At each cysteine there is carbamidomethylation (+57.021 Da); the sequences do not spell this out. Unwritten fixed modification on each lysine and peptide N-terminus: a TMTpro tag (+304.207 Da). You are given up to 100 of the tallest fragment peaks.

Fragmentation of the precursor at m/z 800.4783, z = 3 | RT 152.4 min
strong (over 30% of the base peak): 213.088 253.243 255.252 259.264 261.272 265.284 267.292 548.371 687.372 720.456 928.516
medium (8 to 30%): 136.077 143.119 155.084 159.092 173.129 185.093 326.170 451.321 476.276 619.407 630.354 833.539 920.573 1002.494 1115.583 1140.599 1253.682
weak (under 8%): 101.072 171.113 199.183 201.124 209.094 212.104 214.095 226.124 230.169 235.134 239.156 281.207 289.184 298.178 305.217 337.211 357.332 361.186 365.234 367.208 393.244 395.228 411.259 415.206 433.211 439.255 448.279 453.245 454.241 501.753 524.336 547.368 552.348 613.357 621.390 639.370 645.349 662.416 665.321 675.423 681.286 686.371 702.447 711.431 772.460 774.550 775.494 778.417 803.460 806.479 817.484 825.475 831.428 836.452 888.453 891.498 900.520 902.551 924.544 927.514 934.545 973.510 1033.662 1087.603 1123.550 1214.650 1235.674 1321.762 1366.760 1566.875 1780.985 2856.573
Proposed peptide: GNPGGIQPDLLISLTAPK
How sure: confident
Competing matches: -
Elemental formula: C96[13C]14H185N23[15N]4O31 | Calculated monoisotopic mass: 2398.4081 Da | Precursor mass error: +2.1 ppm | Explained intensity: 36% | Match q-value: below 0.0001 | Residues the ladder does not order: G1-N2, P3-G4, I6-Q7, P8-D9
Annotated peaks: 101.072 imm Q, 212.104 int(PGG), 326.170 int(PDL), 439.255 int(PDLL), 448.279 a2, 451.321 y1, 453.245 int(PGGIQ), 476.276 b2, 548.371 y2, 619.407 y3, 630.354 b4, 639.370 int(PDLLIS), 687.372 b5, 702.447 y4-H2O, 720.456 y4, 833.539 y5, 900.520 a7, 902.551 y6-H2O, 920.573 y6, 928.516 b7, 1033.662 y7, 1140.599 b9, 1235.674 b10-H2O, 1253.682 b10, 1366.760 b11, 1566.875 b13

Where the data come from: The biological source of the sample is Cricetulus griseus. Sample details: run type: fraction series; strain: CHO-K1 GS; material: cells; extract: tryptic peptides, high pH reversed-phase fraction; fraction: fraction 4. Digestion protease: trypsin. Mass spectrometer: timsTOF Pro.